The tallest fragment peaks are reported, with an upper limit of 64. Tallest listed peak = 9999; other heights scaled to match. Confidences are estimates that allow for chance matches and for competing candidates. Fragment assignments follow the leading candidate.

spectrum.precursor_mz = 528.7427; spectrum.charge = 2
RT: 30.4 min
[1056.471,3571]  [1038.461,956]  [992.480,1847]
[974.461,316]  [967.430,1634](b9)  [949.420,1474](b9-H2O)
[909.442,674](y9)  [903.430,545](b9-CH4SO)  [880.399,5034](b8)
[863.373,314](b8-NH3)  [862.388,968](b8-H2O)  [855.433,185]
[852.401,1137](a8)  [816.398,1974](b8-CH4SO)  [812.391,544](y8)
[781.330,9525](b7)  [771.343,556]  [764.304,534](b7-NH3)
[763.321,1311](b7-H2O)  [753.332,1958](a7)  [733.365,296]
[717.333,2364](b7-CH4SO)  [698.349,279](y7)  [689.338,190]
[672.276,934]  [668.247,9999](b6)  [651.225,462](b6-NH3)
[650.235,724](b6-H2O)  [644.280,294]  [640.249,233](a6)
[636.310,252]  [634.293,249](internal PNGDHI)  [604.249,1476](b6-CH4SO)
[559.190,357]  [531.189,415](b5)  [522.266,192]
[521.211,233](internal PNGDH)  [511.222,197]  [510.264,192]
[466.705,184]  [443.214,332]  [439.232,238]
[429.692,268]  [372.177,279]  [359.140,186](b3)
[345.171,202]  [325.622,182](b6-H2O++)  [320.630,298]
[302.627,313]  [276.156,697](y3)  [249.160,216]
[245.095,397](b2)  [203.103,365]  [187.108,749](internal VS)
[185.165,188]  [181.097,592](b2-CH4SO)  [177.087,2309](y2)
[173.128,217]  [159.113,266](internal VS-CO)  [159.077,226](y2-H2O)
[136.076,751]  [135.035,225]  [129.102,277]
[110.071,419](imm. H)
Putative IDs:
1) M(ox)PNGDHIVSA | 0.99
Modifications: oxidation on M1; Mass error: +0.2 ppm; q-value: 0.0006; From protein: Platelet-activating factor acetylhydrolase IB subunit beta (PAFAH1B1, P43034); Protein positions: 201-210; Taxon: Homo sapiens; Precursor neutral mass: 1055.471 Da; Residues the ladder does not order: G4-D5

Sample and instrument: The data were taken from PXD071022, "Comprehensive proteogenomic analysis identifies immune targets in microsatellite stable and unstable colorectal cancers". Species sampled: Homo sapiens. Sample details: material: primary tumor tissue (colon); clinical group: colorectal adenocarcinoma; extract: HLA class I peptides (W6/32 immunoprecipitation). Prep note: protease digestion skipped. These spectra were measured on Orbitrap Ascend.